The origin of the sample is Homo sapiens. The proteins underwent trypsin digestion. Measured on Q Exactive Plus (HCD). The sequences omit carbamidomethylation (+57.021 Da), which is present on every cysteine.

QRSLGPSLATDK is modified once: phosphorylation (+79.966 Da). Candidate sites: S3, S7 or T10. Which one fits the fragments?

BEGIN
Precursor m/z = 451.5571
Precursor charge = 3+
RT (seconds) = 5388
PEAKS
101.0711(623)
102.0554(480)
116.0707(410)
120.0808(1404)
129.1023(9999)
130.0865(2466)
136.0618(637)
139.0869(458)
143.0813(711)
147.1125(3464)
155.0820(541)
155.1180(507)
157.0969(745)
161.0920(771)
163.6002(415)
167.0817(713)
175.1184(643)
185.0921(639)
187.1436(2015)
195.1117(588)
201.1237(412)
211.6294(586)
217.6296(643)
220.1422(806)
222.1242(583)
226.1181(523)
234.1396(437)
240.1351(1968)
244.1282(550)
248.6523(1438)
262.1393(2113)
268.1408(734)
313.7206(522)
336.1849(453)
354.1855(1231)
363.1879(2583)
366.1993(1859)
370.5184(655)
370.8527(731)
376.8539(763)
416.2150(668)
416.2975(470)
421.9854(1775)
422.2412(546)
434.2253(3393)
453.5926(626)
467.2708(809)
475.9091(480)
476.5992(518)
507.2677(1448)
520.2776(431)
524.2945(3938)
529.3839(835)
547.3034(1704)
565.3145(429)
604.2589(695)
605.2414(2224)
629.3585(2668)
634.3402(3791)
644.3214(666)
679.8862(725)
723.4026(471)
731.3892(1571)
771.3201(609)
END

The site is S3: QRS[Phospho]LGPSLATDK. The ion evidence from y7++ at 366.1993, y6+ at 634.3402 and y7+ at 731.3892 matches a modified S3 and not a modification on S7. Looking at y3+ at 363.1879, y4+ at 434.2253 and y6+ at 634.3402, the match is with S3, not with T10.

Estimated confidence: 99%
Peak annotations: 129.1023 (y1-H2O+); 524.2945 (b5-H3PO4+); 634.3402 (y6+); 147.1125 (y1+); 434.2253 (y4+); 363.1879 (y3+); 130.0865 (y1-NH3+); 605.2414 (b5-NH3+); 262.1393 (y2+); 366.1993 (y7++); 547.3034 (y5+); 731.3892 (y7+); 354.1855 (b3-H3PO4+); 467.2708 (b4-H3PO4+); 157.0969 (internal PS-CO); 268.1408 (b2-NH3+); 167.0817 (internal PS-H2O); 604.2589 (b5-H2O+); 416.2150 (y4-H2O+); 185.0921 (internal PS); 101.0711 (a1+); 244.1282 (y2-H2O+); 155.0820 (internal GP); 234.1396 (b4-H3PO4++); 201.1237 (internal SL)